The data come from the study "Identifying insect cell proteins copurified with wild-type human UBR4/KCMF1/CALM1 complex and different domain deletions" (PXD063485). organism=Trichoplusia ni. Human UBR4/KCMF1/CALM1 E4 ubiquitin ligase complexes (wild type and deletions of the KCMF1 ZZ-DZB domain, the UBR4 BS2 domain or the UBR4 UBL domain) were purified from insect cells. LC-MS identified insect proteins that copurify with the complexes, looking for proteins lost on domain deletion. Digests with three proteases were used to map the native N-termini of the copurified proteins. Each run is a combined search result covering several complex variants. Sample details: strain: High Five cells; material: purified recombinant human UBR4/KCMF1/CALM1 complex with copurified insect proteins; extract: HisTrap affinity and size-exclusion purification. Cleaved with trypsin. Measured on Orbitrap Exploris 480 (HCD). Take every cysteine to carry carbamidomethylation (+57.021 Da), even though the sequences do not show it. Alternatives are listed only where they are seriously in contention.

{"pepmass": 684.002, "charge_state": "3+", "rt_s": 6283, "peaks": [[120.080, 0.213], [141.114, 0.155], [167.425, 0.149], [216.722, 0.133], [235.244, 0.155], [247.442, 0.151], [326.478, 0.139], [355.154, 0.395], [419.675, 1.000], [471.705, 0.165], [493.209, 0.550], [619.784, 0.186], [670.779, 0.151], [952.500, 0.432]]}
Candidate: unidentified